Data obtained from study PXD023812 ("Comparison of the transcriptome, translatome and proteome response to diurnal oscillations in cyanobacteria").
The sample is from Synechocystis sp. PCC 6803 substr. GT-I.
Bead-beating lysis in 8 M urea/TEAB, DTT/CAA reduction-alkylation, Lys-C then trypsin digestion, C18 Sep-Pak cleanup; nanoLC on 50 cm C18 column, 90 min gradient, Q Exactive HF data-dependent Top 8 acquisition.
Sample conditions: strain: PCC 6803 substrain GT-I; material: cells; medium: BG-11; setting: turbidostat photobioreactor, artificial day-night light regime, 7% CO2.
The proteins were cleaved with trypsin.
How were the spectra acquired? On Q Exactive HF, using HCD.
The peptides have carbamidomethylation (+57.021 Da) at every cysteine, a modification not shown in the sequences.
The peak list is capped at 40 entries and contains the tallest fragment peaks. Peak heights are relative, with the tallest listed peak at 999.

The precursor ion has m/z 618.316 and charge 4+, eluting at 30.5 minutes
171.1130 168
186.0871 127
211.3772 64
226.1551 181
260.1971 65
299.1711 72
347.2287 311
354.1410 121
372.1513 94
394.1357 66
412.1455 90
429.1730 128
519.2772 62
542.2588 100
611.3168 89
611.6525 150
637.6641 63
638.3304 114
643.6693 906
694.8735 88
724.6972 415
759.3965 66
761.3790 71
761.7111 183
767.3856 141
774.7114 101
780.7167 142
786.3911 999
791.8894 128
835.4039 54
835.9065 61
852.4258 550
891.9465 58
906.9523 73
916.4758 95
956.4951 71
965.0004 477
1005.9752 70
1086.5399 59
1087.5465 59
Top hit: IGQGADPKGEEIQTLREEGN[Deamidated]SLK, high, 95%
Molecular formula: C103H172N30O40 | Monoisotopic mass: 2469.2347 Da | Intensity explained: 78% | Cleavages seen: 12 of 22 | Source protein: Serine--tRNA ligase (serS, P73201) | Residues: 64-86 | Protein's organism: Synechocystis sp. | Neutral mass: 2469.235 Da | Order not fixed by the main ion series: G4-D6, G9-E10, Q13-E18, G19-N20, L22-K23
Fragment annotation: 786.39 (y22^3+); 643.67 (y17^3+); 852.43 (y15^2+); 965.00 (y17^2+); 724.70 (y20^3+); 347.23 (y3); 226.16 (internal PK); 171.11 (b2); 611.65 (y16^3+ isotope); 767.39 (y21^3+); 186.09 (internal GQ); 638.33 (y11^2+); 542.26 (b6); 916.48 (y16^2+); 372.15 (internal QGAD); 611.32 (y16^3+); 694.87 (y12^2+); 299.17 (b3); 956.50 (y17-NH3^2+); 759.40 (y13^2+); 260.20 (y2); 519.28 (y5); 1086.54 (y20^2+)